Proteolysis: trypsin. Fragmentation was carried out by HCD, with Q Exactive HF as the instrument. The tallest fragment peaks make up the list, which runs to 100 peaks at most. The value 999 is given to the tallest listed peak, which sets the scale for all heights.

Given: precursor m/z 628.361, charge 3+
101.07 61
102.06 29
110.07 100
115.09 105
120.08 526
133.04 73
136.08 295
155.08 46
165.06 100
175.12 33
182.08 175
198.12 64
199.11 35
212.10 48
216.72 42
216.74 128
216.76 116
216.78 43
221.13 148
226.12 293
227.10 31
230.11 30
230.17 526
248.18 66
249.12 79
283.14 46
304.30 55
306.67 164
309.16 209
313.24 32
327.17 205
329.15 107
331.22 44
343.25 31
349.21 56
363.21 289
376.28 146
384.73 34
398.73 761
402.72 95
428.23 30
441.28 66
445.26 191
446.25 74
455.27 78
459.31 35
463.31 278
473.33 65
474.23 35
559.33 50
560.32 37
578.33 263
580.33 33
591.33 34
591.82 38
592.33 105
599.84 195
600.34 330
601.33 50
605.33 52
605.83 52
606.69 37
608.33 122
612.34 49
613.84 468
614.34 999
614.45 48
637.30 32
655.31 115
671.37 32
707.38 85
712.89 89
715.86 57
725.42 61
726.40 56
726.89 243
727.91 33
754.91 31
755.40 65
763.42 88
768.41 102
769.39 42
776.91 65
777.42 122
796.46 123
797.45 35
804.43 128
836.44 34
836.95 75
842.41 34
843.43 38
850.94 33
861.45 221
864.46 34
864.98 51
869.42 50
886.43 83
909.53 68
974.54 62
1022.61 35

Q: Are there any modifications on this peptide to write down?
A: Yes, the peptide is modified: a TMT 6/10/11-plex tag on the N-terminus, deamidation on N12 and a TMT 6/10/11-plex tag on K14.

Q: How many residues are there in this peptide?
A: Its length is 14 residues.

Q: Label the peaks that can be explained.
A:
| m/z | ion |
|---|---|
| 102.06 | immonium E |
| 110.07 | immonium H |
| 230.17 | cleaved tag |
| 306.67 | b4^2+ |
| 363.21 | b5^2+ |
| 376.28 | y1 |
| 398.73 | b6^2+ |
| 402.72 | y5^2+ |
| 455.27 | b7^2+ |
| 463.31 | y2 |
| 560.32 | y3-H2O |
| 578.33 | y3 |
| 612.34 | b4 |
| 707.38 | y4 |
| 725.42 | b5 |
| 804.43 | y5 |
| 843.43 | y6-H2O |
| 861.45 | y6 |
| 909.53 | b7 |
| 974.54 | y7 |
| 1022.61 | b8 |

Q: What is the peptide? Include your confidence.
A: (+229.16)-STHGLAILGPEN(+0.98)SK(+229.16)
Confidence: 0.99

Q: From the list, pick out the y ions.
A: y1, y2, y3, y4, y5, y6 and y7.

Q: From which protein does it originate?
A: Presequence protease, mitochondrial (Pitrm1, A0A0G2K6D5), residues 1012 to 1025.

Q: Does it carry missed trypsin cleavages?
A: Zero.